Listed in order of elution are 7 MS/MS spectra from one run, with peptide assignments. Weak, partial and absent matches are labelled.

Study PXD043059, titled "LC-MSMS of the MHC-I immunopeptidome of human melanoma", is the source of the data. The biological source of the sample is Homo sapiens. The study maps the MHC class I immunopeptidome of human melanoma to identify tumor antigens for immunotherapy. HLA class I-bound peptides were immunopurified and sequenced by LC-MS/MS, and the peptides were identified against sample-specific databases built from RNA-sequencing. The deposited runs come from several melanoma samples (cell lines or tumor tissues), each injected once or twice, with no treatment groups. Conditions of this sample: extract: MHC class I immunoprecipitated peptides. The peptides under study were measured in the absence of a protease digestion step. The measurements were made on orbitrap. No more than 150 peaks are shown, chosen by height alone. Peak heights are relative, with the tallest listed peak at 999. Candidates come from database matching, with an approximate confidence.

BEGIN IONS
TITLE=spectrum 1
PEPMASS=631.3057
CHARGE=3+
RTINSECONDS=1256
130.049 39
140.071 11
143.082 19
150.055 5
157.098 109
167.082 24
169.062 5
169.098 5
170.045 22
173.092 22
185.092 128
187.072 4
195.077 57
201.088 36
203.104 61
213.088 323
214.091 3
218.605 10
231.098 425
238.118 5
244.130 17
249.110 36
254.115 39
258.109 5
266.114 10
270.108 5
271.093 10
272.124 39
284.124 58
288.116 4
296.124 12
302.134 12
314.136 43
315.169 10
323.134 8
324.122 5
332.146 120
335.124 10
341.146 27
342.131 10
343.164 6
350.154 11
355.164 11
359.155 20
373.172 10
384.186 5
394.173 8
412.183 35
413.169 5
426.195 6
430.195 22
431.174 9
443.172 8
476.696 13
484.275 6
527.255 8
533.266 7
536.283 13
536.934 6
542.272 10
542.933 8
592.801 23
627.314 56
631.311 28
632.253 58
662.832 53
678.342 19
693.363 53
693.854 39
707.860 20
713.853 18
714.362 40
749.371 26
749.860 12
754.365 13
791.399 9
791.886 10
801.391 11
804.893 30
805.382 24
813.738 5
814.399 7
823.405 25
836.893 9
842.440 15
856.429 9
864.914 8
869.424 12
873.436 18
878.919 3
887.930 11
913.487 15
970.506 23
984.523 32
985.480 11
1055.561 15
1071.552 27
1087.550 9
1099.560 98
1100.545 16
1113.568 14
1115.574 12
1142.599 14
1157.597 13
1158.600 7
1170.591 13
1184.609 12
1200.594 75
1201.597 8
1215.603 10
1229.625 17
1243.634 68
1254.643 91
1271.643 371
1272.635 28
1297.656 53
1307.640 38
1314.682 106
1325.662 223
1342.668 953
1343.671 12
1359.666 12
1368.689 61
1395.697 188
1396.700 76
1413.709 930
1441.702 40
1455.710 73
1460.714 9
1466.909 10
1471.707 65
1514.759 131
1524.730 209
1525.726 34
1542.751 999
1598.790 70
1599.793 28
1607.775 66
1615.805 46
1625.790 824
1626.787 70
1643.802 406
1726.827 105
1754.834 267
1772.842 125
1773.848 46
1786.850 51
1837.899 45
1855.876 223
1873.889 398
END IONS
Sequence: SPSSAKRQQETAAAETET - near certain
Protein: Neurosecretory protein VGF (VGF, O15240)
Location: 170-187
Residues whose order the peaks leave open: S1-P2, K6-Q8
Peak assignments:
m/z 249.110: y2+
m/z 350.154: y3+
m/z 185.092: b2+
m/z 272.124: b3+
m/z 359.155: b4+
m/z 430.195: b5+
m/z 842.440: b8+
m/z 970.506: b9+
m/z 1099.560: b10+
m/z 1200.594: b11+
m/z 1271.643: b12+
m/z 1342.668: b13+
m/z 1413.709: b14+
m/z 1542.751: b15+
m/z 1643.802: b16+
m/z 1772.842: b17+
m/z 231.098: y2-H2O+
m/z 332.146: y3-H2O+
m/z 1786.850: y17-H2O+
m/z 167.082: b2-H2O+
m/z 254.115: b3-H2O+
m/z 341.146: b4-H2O+
m/z 412.183: b5-H2O+
m/z 627.314: b12-H2O++
m/z 1325.662: b13-NH3+
m/z 662.832: b13-H2O++
m/z 1395.697: b14-H2O+
m/z 1524.730: b15-H2O+
m/z 1625.790: b16-H2O+
m/z 1754.834: b17-H2O+
m/z 157.098: a2+
m/z 244.130: a3+
m/z 1071.552: a10+
m/z 1243.634: a12+
m/z 1314.682: a13+
m/z 1514.759: a15+
m/z 1615.805: a16+
m/z 143.082: int(AA)
m/z 173.092: int(TA)
m/z 201.088: int(AE)
m/z 258.109: int(QE)
m/z 284.124: int(ETA-H2O)
m/z 302.134: int(ETA)
m/z 343.164: int(PSSA)
m/z 373.172: int(ETAA)
m/z 431.174: int(AETE)
m/z 542.272: int(RQQE)
m/z 1201.597: b11+ 13C
m/z 1343.671: b13+ 13C
m/z 1396.700: b14-H2O+ 13C
m/z 1525.726: b15-H2O+ 13C
m/z 1626.787: b16-H2O+ 13C
m/z 1773.848: b17+ 13C

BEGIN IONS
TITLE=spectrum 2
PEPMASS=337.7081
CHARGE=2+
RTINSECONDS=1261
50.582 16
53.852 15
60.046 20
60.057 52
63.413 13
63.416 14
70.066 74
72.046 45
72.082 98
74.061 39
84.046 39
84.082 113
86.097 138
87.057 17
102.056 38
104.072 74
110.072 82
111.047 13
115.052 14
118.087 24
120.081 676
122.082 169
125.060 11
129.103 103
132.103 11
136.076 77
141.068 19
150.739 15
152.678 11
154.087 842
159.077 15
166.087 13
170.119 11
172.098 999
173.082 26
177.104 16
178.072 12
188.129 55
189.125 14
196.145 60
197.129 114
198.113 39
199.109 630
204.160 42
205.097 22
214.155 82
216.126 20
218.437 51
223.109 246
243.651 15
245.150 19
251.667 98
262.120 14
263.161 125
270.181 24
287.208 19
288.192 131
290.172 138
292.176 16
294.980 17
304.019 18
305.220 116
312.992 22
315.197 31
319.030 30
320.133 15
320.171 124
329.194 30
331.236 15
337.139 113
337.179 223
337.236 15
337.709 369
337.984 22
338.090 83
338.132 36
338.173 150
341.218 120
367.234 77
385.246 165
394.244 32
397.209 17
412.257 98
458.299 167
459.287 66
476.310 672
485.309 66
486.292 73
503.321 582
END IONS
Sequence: unidentified

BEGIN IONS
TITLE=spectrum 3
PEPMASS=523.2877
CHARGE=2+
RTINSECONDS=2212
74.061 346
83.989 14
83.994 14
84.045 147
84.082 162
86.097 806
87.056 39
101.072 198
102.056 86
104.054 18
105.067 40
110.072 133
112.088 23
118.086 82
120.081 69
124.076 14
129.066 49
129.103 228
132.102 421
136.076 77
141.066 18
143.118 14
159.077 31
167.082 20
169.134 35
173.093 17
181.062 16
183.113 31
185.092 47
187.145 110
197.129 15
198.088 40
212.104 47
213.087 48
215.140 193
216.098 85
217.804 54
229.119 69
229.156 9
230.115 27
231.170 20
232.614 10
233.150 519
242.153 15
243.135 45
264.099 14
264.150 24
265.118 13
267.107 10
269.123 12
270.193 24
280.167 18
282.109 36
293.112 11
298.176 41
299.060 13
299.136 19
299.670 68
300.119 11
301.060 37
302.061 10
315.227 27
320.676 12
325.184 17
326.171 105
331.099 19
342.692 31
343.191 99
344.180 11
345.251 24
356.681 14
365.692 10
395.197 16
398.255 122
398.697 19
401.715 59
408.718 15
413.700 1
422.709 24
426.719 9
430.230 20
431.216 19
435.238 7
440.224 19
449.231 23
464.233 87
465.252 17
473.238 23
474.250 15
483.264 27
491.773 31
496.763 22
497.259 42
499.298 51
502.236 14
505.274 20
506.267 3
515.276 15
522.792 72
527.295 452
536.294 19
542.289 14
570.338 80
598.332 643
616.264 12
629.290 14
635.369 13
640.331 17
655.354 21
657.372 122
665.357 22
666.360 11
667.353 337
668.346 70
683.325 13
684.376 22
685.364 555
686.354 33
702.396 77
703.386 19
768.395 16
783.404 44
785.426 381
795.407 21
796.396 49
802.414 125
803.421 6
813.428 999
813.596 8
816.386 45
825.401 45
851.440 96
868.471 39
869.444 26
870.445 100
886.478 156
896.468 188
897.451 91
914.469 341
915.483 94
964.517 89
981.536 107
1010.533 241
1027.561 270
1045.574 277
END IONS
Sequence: RLQEASQTI - near certain
Protein: Protein-lysine N-methyltransferase SMYD4 (SMYD4, Q8IYR2)
Location: 158-166
Residues whose order the peaks leave open: R1-L2
Peak assignments:
m/z 132.102: y1+
m/z 233.150: y2+
m/z 270.193: b2+
m/z 398.255: b3+
m/z 527.295: b4+
m/z 264.150: b4++
m/z 598.332: b5+
m/z 299.670: b5++
m/z 685.364: b6+
m/z 813.428: b7+
m/z 914.469: b8+
m/z 215.140: y2-H2O+
m/z 344.180: y3-NH3+
m/z 430.230: y4-H2O+
m/z 431.216: y4-NH3+
m/z 667.353: b6-H2O+
m/z 795.407: b7-H2O+
m/z 796.396: b7-NH3+
m/z 896.468: b8-H2O+
m/z 897.451: b8-NH3+
m/z 449.231: b8-NH3++
m/z 499.298: a4+
m/z 570.338: a5+
m/z 657.372: a6+
m/z 785.426: a7+
m/z 886.478: a8+
m/z 141.066: int(AS-H2O)
m/z 159.077: int(AS)
m/z 198.088: int(SQ-H2O)
m/z 212.104: int(QT-H2O)
m/z 216.098: int(SQ)
m/z 230.115: int(QT)
m/z 242.153: int(LQ)
m/z 74.061: immonium T
m/z 84.045: immonium E-H2O
m/z 86.097: immonium L/I
m/z 101.072: immonium Q
m/z 102.056: immonium E
m/z 112.088: immonium R-NH3

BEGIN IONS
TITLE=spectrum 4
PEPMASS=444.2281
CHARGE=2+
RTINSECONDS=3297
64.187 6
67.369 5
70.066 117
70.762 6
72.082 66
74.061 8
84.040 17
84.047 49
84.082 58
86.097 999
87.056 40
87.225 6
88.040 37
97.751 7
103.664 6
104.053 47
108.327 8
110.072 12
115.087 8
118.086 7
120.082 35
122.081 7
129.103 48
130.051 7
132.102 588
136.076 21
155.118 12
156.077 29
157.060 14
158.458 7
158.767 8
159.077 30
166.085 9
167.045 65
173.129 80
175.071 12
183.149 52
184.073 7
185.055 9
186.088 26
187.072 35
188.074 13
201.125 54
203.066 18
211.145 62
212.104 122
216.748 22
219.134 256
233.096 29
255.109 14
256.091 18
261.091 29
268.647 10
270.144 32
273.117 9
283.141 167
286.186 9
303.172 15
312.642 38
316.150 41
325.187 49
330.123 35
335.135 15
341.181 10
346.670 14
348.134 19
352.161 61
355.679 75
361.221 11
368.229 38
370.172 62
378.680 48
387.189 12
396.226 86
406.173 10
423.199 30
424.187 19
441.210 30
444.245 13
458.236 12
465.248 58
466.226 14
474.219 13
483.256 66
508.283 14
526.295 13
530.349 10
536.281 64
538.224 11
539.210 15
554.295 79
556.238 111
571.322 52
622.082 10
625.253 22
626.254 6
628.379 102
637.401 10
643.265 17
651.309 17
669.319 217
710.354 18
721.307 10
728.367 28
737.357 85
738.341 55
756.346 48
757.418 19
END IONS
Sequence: LPNASADSL - very likely
Protein: E3 ubiquitin ligase TRAF3IP2 (TRAF3IP2, O43734)
Location: 172-180
Residues whose order the peaks leave open: L1-P2
Peak assignments:
m/z 132.102: y1+
m/z 219.134: y2+
m/z 211.145: b2+
m/z 325.187: b3+
m/z 396.226: b4+
m/z 483.256: b5+
m/z 554.295: b6+
m/z 669.319: b7+
m/z 756.346: b8+
m/z 201.125: y2-H2O+
m/z 316.150: y3-H2O+
m/z 387.189: y4-H2O+
m/z 474.219: y5-H2O+
m/z 465.248: b5-H2O+
m/z 466.226: b5-NH3+
m/z 536.281: b6-H2O+
m/z 651.309: b7-H2O+
m/z 738.341: b8-H2O+
m/z 183.149: a2+
m/z 368.229: a4+
m/z 526.295: a6+
m/z 159.077: int(AS)
m/z 175.071: int(DS-CO)
m/z 185.055: int(DS-H2O)
m/z 186.088: int(NA)
m/z 187.072: int(AD)
m/z 203.066: int(DS)
m/z 212.104: int(PN)
m/z 283.141: int(PNA)
m/z 370.172: int(PNAS)
m/z 441.210: int(PNASA)
m/z 556.238: int(PNASAD)
m/z 70.066: immonium P
m/z 86.097: immonium L/I
m/z 87.056: immonium N
m/z 88.040: immonium D

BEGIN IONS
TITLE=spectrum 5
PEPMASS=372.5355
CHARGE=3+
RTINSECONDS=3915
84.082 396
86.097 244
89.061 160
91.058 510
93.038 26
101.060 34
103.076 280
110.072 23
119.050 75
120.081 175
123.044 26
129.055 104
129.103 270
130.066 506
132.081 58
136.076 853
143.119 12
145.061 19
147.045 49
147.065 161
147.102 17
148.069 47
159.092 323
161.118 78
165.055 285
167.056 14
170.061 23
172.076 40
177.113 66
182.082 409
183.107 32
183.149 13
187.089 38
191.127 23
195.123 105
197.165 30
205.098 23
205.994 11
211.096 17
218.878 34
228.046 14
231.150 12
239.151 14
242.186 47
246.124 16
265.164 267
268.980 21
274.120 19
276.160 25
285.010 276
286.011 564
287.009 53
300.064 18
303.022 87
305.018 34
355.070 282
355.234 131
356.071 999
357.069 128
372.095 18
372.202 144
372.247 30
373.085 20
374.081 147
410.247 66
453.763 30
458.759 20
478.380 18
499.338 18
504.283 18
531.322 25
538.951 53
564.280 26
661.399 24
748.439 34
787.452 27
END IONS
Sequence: unidentified

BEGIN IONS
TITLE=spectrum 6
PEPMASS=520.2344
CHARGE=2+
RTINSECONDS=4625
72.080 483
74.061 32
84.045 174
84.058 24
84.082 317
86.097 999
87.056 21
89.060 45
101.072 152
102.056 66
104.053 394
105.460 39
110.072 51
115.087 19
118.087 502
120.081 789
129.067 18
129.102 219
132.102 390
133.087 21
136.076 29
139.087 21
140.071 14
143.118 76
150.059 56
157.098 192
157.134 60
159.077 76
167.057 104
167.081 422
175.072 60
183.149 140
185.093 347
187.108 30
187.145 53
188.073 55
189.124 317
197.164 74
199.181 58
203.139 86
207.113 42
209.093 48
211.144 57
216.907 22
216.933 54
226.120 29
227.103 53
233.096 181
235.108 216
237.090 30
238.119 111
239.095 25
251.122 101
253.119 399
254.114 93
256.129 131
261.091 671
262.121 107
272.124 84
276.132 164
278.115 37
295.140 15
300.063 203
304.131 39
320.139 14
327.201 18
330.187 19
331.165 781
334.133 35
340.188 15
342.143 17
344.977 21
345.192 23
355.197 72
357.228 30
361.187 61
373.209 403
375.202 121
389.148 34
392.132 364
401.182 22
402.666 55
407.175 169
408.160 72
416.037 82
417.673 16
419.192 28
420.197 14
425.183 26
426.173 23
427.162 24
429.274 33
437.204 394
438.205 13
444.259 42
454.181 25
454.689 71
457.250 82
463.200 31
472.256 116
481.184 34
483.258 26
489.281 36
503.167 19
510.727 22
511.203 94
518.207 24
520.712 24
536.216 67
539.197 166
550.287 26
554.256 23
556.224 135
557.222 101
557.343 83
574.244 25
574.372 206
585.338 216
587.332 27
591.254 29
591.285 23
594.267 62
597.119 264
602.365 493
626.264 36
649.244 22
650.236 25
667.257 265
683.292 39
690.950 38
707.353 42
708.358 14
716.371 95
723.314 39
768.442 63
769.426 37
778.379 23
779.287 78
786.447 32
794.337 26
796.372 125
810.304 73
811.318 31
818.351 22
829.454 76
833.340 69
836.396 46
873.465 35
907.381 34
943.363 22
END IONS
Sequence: MEMFQPSAV - very likely
Protein: Histone deacetylase 1 (HDAC1, Q13547)
Location: 249-257
Residues whose order the peaks leave open: M1-E2, P6-S7
Peak assignments:
m/z 118.087: y1+
m/z 189.124: y2+
m/z 373.209: y4+
m/z 261.091: b2+
m/z 392.132: b3+
m/z 539.197: b4+
m/z 667.257: b5+
m/z 355.197: y4-H2O+
m/z 483.258: y5-H2O+
m/z 649.244: b5-H2O+
m/z 650.236: b5-NH3+
m/z 833.340: b7-H2O+
m/z 233.096: a2+
m/z 511.203: a4+
m/z 238.119: int(PSA-H2O)
m/z 256.129: int(PSA)
m/z 407.175: int(MFQ)
m/z 408.160: int(EMF)
m/z 536.216: int(EMFQ)
m/z 72.080: immonium V
m/z 84.045: immonium E-H2O
m/z 101.072: immonium Q
m/z 102.056: immonium E
m/z 104.053: immonium M
m/z 120.081: immonium F
Looks chimeric with: KVFNIPSSF [z=2] - y2+ 253.119, y4+ 437.204, b4+ 489.281, y5+ 550.287, b5+ 602.365, b7+ 786.447

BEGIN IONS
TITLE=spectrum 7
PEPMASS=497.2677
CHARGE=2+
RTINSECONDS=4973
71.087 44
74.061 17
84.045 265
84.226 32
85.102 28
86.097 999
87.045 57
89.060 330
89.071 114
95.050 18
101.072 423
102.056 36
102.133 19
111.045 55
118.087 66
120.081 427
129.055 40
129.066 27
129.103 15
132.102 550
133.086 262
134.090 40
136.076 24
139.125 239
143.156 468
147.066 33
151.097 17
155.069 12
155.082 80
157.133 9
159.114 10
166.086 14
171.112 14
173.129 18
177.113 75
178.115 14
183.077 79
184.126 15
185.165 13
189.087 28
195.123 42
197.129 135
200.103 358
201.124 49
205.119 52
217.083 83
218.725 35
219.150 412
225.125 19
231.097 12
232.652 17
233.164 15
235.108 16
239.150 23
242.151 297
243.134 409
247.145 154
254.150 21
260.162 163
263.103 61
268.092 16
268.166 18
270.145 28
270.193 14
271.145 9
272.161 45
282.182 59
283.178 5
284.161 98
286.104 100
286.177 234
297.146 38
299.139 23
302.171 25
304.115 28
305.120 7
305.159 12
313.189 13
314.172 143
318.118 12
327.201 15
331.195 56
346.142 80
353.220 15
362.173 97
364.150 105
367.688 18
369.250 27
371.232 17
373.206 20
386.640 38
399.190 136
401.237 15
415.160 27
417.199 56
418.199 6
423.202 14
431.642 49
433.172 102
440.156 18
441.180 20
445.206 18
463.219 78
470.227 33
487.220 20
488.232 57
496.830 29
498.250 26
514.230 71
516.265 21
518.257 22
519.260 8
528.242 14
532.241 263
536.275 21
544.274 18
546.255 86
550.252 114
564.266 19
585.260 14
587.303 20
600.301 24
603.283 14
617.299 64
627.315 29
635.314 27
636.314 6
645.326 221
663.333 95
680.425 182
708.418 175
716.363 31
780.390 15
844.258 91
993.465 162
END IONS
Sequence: VFDTSIAQL - near certain
Protein: E3 ubiquitin-protein ligase SIAH1 (SIAH1, Q8IUQ4)
Location: 258-266
Residues whose order the peaks leave open: V1-F2
Peak assignments:
m/z 132.102: y1+
m/z 260.162: y2+
m/z 331.195: y3+
m/z 247.145: b2+
m/z 362.173: b3+
m/z 463.219: b4+
m/z 550.252: b5+
m/z 663.333: b6+
m/z 242.151: y2-H2O+
m/z 243.134: y2-NH3+
m/z 313.189: y3-H2O+
m/z 314.172: y3-NH3+
m/z 445.206: b4-H2O+
m/z 532.241: b5-H2O+
m/z 645.326: b6-H2O+
m/z 716.363: b7-H2O+
m/z 219.150: a2+
m/z 254.150: int(SIA-H2O)
m/z 272.161: int(SIA)
m/z 284.161: int(TSI-H2O)
m/z 286.104: int(DTS-H2O)
m/z 302.171: int(TSI)
m/z 304.115: int(DTS)
m/z 346.142: int(FDT-H2O)
m/z 364.150: int(FDT)
m/z 373.206: int(TSIA)
m/z 417.199: int(DTSI)
m/z 74.061: immonium T
m/z 84.045: immonium Q-NH3
m/z 86.097: immonium L/I
m/z 101.072: immonium Q
m/z 120.081: immonium F
m/z 305.120: int(DTS) 13C
m/z 418.199: int(DTSI) 13C